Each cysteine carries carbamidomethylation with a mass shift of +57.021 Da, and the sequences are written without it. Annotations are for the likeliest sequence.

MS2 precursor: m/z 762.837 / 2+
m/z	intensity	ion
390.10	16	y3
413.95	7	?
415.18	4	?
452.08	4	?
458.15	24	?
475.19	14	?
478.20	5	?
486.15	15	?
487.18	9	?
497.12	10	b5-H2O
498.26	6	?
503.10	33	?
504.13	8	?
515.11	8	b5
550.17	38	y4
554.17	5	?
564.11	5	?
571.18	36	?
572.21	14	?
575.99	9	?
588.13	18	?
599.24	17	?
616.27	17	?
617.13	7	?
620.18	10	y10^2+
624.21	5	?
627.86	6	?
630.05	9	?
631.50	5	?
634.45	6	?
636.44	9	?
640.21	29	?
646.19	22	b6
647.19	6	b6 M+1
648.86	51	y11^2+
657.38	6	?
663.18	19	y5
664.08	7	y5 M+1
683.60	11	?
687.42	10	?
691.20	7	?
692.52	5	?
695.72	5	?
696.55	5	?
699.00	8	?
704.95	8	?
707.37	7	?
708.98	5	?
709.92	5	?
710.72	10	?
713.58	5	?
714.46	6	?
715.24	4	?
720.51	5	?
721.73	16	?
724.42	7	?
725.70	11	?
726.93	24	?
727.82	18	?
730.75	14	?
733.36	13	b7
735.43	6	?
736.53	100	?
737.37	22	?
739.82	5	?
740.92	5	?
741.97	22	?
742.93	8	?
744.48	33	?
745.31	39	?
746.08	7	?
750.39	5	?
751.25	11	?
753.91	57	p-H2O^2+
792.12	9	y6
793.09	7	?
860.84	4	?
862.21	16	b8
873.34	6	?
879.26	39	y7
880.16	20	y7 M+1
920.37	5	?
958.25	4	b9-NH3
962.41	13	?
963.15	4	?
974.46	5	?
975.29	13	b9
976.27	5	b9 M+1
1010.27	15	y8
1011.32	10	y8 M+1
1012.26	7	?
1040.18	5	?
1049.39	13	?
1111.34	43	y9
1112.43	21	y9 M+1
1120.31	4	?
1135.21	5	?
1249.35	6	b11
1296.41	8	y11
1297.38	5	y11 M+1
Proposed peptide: DIGQTMSEICNEK
Chance of being right: 0.99
Next best: none in contention
Molecular formula: C60H101N17O25S2
Calculated mass: 1523.6596 Da
Explained intensity: 35%
Bond coverage: 10 of 12
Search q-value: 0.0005
Order not shown by the fragments: D1-I2, E12-K13

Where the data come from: Sample from Pieris rapae rapae. Experimental condition: health: wild-caught adult male. Digest: trypsin. Note that the data were acquired on Orbitrap Fusion Lumos with CID fragmentation. Fragment m/z values are accurate only to about 0.5.